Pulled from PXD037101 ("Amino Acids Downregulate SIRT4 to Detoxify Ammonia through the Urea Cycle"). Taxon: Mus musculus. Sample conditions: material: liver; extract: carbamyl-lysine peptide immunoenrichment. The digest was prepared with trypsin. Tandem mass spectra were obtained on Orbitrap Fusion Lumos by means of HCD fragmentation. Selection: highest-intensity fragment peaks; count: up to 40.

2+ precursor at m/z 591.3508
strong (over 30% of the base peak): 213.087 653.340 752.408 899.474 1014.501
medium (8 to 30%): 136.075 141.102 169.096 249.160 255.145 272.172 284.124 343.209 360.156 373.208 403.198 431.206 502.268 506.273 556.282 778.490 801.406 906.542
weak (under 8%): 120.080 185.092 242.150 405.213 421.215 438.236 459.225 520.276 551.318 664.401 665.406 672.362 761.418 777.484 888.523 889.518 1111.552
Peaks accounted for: 438.236: y3 | 551.318: y4 | 664.401: y5 | 777.484: y6 | 405.213: b3 | 888.523: y7-NH3 | 249.160: a2 | 136.075: imm(Y)
Proposed peptide: LYQLLIQYK [strong, 90%]
Elemental formula: C58H92N12O14
Matched intensity: 9%
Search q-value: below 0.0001
Source protein: Regulator of microtubule dynamics protein 1 (Rmdn1, Q9DCV4)
Position in protein: 97-105
Taxon: Mus musculus
Measured neutral mass: 1180.687 Da
Order not fixed by the main ion series: L1-Q3, Q7-K9
Probable second peptide in the scan: APDFVFYAPR (2+, m/z 591.80): 169.096: b2 | 272.172: y2 | 284.124: b3 | 343.209: y3 | 506.273: y4 | 653.340: y5 | 752.408: y6 | 899.474: y7 | 1014.501: y8 | 1111.552: y9